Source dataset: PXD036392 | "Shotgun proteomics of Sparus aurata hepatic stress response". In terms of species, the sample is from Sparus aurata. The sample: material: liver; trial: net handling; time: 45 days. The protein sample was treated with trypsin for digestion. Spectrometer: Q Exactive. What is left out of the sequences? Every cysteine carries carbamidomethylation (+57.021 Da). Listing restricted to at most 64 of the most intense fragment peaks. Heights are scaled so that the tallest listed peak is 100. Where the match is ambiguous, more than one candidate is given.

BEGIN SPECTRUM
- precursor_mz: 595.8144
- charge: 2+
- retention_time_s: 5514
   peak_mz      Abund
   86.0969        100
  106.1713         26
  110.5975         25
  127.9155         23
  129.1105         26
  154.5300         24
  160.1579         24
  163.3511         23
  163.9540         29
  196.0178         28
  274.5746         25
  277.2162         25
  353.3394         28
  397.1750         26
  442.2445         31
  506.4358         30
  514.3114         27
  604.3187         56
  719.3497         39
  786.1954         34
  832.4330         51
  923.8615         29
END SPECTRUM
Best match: SGTLLDAVVCR - 90%
Modified residues: only the fixed ones
Calculated mass: 1189.6125 Da
Mass error: +1.5 ppm
Bond coverage: 3 of 10
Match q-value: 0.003
Neutral mass: 1189.614 Da
Peak annotations:
- imm L/I, 86.10
- y(5)+, 604.32
- y(6)+, 719.35
- y(7)+, 832.43